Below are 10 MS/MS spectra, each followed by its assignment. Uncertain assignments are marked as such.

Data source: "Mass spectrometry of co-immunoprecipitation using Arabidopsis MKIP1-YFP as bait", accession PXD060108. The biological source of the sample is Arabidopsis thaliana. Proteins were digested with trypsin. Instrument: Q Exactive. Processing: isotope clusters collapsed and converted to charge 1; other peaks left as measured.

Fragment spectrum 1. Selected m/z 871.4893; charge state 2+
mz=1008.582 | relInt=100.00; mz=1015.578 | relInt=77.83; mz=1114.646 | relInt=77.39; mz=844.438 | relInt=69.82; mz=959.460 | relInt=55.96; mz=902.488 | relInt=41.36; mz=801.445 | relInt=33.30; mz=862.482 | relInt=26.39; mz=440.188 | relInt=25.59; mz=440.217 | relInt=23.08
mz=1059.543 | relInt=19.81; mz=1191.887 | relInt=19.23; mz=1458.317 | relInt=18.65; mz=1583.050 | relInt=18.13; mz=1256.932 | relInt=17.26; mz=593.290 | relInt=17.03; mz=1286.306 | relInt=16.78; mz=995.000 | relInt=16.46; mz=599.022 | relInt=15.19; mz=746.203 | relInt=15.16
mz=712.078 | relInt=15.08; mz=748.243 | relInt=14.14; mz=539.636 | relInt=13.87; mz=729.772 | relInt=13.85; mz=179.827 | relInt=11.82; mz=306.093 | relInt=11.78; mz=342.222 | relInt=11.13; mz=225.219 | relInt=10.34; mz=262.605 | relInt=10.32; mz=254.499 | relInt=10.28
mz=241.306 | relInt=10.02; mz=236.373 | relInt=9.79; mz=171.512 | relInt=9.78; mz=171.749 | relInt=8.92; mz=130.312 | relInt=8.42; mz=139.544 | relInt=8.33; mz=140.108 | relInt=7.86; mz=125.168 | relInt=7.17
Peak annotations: y8 = 801.45, precursor-H2O++ = 862.48, y9 = 902.49, y10 = 1015.58, y11 = 1114.65
Candidates, best first: {"QGLESLVITPISQASAK": "90%"}

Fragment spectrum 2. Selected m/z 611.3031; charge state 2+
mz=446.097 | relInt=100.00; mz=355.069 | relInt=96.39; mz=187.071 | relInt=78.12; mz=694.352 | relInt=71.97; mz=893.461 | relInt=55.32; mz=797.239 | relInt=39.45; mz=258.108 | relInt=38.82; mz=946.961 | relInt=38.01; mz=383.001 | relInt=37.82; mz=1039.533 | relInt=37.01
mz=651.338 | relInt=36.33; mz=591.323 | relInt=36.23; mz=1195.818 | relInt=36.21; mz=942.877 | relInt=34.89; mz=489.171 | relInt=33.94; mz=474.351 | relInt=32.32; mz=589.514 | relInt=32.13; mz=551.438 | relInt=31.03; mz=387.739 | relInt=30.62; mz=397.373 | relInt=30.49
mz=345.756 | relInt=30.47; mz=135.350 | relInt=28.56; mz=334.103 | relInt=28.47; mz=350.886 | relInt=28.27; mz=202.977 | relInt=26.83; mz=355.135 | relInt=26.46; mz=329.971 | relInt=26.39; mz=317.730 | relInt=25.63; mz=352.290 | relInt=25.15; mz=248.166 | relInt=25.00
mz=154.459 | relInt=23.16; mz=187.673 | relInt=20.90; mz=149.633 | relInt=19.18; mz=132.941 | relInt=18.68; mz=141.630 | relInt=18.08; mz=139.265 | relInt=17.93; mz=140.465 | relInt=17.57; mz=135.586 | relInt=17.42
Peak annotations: b2 = 187.07, b3 = 258.11, y5 = 651.34, y7 = 893.46
Candidates, best first: {"DAAAELEDFIK": "90%"}

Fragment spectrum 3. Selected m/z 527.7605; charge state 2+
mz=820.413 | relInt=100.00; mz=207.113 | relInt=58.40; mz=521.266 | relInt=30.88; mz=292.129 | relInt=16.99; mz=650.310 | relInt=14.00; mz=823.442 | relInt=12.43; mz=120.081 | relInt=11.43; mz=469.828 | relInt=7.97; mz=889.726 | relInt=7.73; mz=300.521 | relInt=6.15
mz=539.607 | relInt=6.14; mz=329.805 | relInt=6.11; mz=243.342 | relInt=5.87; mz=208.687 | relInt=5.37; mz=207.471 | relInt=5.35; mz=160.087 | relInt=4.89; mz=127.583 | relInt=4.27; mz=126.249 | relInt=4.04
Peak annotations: imm F = 120.08, a2 = 207.11, b3 = 292.13, y5 = 521.27, y6 = 650.31, y8 = 820.41
Candidates, best first: {"SFGLETSSAR": "90%"}

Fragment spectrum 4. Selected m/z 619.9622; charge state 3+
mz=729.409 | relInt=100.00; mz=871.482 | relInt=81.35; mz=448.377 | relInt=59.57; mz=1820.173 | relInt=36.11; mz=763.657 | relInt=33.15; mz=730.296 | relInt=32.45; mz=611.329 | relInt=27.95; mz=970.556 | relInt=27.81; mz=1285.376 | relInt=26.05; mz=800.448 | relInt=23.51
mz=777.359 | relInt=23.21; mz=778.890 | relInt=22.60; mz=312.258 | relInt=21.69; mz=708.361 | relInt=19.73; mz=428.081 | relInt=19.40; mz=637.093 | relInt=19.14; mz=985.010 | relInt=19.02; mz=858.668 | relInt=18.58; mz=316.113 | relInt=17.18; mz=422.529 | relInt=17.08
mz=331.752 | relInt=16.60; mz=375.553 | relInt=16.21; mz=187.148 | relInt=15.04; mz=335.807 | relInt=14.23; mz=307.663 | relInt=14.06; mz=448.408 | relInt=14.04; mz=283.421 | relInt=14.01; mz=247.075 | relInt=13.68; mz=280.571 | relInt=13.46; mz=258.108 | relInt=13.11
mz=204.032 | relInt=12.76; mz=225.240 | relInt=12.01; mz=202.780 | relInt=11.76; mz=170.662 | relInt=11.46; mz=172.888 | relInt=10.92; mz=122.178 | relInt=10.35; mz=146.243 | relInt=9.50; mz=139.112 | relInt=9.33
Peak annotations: GEE internal = 316.11, y6 = 729.41, y15++ = 778.89, y7 = 800.45, y8 = 871.48, y9 = 970.56
Candidates, best first: {"DGEEGEEAAVAAPEEVKK": "90%"}

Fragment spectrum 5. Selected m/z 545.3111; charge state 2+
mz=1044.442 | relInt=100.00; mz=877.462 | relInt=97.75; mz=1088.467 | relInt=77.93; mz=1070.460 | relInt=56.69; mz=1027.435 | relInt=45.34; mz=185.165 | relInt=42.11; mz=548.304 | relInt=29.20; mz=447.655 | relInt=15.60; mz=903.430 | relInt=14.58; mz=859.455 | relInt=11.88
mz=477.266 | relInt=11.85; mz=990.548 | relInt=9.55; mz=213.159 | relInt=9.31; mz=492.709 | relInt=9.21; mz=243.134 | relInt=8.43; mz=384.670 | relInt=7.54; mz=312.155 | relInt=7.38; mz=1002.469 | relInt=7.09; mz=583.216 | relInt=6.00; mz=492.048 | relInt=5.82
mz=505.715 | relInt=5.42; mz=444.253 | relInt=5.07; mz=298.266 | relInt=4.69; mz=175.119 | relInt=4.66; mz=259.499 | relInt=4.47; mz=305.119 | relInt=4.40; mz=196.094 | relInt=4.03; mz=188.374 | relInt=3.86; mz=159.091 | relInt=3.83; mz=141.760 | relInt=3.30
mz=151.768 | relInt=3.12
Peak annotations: a2 = 185.17, b2 = 213.16, y5 = 477.27, y6 = 548.30, y9-H2O = 859.46, y9 = 877.46, y10 = 990.55
Candidates, best first: {"VLESLAAGTTK": "90%"}

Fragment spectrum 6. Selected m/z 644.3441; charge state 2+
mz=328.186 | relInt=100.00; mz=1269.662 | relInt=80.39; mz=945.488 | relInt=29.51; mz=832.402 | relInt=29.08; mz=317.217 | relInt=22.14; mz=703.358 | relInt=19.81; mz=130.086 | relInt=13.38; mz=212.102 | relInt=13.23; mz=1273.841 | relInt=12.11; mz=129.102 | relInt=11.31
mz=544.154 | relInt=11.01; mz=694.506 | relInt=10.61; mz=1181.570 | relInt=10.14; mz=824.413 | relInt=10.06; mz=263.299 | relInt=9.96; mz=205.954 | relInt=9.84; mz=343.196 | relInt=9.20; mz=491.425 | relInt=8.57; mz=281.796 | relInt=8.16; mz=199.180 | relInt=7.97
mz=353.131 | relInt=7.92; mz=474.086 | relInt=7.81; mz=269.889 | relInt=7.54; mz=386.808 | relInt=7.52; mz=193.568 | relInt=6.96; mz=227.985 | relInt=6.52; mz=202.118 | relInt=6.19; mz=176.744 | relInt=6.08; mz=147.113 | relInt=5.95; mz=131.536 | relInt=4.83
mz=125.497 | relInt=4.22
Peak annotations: y1-H2O = 129.10, y1-NH3 = 130.09, y1 = 147.11, a2 = 202.12, b2-H2O = 212.10, y3 = 317.22, b3 = 343.20, y7 = 703.36, b8-H2O = 824.41, y8 = 832.40, y9 = 945.49
Candidates, best first: {"QTILEAEGEVAK": "90%"}

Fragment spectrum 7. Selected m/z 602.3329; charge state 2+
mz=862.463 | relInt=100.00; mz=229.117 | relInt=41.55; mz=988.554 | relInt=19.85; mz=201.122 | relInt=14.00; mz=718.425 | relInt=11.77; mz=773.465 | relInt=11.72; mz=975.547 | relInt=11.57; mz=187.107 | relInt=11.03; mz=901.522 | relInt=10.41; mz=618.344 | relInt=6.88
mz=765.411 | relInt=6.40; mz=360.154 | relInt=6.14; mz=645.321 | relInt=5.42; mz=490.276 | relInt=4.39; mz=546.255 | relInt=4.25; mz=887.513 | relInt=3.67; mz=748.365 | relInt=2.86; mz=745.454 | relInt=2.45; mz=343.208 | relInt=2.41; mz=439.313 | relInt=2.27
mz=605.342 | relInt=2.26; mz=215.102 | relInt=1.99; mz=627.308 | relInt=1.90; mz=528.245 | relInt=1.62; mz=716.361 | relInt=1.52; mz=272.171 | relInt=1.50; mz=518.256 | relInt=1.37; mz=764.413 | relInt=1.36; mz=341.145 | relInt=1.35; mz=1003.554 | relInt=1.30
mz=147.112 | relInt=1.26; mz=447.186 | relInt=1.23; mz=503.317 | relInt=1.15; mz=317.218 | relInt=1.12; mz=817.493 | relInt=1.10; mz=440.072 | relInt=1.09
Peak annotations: y1 = 147.11, SV internal = 187.11, a2 = 201.12, b2 = 229.12, y3 = 317.22, PFD internal = 360.15, PFDS internal = 447.19, y5 = 503.32, PFDSV internal = 546.26, y6 = 618.34, PFDSVV internal = 645.32, y7 = 765.41, y8 = 862.46, y9 = 975.55
Candidates, best first: {"VEIPFDSVVAK": "99%"}

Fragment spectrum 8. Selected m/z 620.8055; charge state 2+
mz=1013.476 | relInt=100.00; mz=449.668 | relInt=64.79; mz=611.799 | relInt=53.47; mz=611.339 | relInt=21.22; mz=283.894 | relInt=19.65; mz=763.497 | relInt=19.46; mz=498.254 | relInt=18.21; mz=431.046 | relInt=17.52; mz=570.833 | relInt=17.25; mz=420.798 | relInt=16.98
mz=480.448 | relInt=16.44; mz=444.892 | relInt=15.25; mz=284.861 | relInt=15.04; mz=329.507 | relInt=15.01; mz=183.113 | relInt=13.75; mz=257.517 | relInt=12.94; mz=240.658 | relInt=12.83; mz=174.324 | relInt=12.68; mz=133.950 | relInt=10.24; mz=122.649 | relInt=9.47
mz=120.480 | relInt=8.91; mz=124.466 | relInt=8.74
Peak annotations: y4 = 498.25, y5 = 611.34, precursor-H2O++ = 611.80, y9 = 1013.48
Candidates, best first: {"QVSDEALSTYK": "90%"}

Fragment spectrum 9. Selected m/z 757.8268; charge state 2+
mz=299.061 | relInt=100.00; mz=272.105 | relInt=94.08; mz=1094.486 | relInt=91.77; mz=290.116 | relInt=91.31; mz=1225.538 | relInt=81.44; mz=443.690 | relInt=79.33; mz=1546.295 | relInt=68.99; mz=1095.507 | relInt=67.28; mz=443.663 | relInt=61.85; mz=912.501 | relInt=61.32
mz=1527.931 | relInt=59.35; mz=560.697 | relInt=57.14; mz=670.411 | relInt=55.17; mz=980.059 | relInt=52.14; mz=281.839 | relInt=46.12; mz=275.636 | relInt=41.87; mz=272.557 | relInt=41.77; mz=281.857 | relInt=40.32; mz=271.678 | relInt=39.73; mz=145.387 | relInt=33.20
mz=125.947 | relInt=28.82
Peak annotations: b3-H2O = 272.11, b3 = 290.12, y11 = 1094.49, y12 = 1225.54
Candidates, best first: {"MSAMSSASDNASDLK": "60%"}

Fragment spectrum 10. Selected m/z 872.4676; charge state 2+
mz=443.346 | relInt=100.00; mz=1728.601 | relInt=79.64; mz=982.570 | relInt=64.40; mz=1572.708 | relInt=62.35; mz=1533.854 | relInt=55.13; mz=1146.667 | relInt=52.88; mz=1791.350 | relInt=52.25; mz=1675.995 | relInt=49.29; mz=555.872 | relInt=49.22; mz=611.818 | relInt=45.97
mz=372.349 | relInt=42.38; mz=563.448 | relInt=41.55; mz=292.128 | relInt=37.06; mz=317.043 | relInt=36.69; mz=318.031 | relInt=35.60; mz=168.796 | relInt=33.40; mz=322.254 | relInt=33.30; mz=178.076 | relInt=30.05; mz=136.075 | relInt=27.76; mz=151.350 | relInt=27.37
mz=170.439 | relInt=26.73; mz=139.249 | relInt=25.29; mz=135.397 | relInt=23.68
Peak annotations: imm Y = 136.08, b2 = 292.13, y9 = 982.57
Candidates, best first: {"YQLELDPQLEALVGR": "60%"}